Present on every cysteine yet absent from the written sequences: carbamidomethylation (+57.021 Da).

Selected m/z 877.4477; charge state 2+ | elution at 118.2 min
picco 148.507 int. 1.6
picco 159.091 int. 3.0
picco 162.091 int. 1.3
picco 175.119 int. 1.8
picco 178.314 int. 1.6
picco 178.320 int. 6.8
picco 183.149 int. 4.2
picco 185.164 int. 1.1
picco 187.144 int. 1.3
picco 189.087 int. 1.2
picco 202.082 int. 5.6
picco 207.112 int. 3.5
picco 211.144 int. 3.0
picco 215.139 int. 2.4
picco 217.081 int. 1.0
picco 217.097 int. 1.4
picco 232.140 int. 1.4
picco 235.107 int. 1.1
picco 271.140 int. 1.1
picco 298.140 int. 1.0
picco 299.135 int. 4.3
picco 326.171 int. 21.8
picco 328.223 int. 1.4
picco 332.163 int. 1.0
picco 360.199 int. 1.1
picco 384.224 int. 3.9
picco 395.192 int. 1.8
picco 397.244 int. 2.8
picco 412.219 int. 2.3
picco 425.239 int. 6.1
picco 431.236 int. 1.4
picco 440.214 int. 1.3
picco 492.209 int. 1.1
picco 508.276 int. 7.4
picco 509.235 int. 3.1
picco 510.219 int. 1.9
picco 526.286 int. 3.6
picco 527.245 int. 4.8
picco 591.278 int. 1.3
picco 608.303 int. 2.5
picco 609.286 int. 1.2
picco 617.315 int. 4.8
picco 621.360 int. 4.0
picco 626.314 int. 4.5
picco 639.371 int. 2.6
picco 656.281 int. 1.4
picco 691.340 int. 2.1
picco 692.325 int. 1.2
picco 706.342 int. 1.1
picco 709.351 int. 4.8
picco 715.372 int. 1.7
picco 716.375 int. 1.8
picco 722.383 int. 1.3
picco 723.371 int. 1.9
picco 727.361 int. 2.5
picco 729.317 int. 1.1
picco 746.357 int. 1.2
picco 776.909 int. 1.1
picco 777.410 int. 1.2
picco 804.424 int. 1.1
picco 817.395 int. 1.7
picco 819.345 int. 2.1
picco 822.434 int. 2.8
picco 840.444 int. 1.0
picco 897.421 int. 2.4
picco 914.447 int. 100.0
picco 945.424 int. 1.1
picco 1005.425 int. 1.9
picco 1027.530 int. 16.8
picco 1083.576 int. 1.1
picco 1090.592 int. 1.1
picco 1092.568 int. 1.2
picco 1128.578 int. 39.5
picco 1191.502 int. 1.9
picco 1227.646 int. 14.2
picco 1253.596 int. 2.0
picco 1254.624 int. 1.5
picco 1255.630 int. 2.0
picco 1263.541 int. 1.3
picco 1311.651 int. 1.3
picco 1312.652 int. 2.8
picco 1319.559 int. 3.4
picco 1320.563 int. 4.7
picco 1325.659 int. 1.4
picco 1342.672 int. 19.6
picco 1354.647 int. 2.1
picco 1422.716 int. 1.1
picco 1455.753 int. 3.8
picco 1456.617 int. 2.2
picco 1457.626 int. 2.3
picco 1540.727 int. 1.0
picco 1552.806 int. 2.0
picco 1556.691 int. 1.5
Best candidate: SNPLDVTIPAEWAQGR, 99%
Modifications: none
Chemical formula: C77H120N22O25
Monoisotopic mass: 1752.8795 Da
Error: +0.8 ppm
Intensity explained: 77%
Order taken from the database: S1-N2
Identified fragments: 175.119 y_1 +R; 232.140 y_2 +G; 360.199 y_3 +Q; 431.236 y_4 +A; 617.315 y_5 +W; 746.357 y_6 +E; 817.395 y_7 +A; 914.447 y_8 +P; 1027.530 y_9 +I; 1128.578 y_10 +T; 1227.646 y_11 +V; 1342.672 y_12 +D; 1455.753 y_13 +L; 1552.806 y_14 +P; 776.909 y_14++; 202.082 b_2 +SN; 299.135 b_3 +P; 412.219 b_4 +L; 527.245 b_5 +D; 626.314 b_6 +V; 727.361 b_7 +T; 840.444 b_8 +I; 897.421 y_8-NH3; 395.192 b_4-NH3; 509.235 b_5-H2O; 510.219 b_5-NH3; 608.303 b_6-H2O; 609.286 b_6-NH3; 709.351 b_7-H2O; 822.434 b_8-H2O; 271.140 a_3; 384.224 a_4; 183.149 int. PL-CO; 187.144 int. TI-CO; 211.144 int. PL; 215.139 int. TI; 298.140 int. PAE; 326.171 int. PLD; 425.239 int. PLDV; 440.214 int. NPLD; 526.286 int. PLDVT; 639.371 int. PLDVTI; 159.091 imm. W; 777.410 y_14++ isotope

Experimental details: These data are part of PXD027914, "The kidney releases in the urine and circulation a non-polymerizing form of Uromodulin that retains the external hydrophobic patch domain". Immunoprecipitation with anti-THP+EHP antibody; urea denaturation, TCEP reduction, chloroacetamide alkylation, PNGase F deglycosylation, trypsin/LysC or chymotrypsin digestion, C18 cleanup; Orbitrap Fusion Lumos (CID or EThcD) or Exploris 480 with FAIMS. Conditions of this sample: organism: Homo sapiens; method: Orbitrap Fusion Lumos, trypsin digest, EThcD. The peptides come from proteins digested with trypsin. Fragmentation technique: HCD.